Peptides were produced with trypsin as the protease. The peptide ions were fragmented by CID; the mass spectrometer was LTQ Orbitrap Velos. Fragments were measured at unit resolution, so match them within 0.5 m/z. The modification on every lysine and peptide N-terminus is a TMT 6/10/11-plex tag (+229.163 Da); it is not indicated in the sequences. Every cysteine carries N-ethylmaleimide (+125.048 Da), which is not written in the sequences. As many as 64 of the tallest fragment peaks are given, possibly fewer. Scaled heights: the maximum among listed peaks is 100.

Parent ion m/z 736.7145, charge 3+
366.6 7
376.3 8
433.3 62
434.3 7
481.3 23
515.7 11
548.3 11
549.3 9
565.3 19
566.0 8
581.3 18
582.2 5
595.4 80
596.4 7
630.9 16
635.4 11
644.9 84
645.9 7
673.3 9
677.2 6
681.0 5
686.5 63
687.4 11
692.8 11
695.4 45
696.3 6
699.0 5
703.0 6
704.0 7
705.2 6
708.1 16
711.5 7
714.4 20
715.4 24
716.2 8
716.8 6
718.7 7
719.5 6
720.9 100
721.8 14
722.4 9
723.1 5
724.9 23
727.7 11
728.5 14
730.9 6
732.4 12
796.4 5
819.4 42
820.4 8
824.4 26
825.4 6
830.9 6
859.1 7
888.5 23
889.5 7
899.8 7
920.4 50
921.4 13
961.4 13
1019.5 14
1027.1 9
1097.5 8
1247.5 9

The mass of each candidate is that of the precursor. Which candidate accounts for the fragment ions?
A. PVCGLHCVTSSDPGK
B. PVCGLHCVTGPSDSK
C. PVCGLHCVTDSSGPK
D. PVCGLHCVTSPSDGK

PVCGLHCVTSPSDGK, listed as D. Series b and y, matched ions: 17 for A, 13 for B, 15 for C and 20 for D.

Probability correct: 99%
Assignments:
376.3: y1
433.3: y2
548.3: y3
635.4: y4
732.4: y5
819.4: y6
920.4: y7
1019.5: y8
1247.5: y9
692.8: y10^2
824.4: b5
961.4: b6
481.3: b6^2
595.4: b7^2
644.9: b8^2
695.4: b9^2
830.9: b12^2
888.5: b13^2
714.4: y5-18
715.4: y5-17
686.5: b9-18^2
796.4: a5
434.3: y2 iso1
820.4: y6 iso1
825.4: b5 iso1
921.4: y7 iso1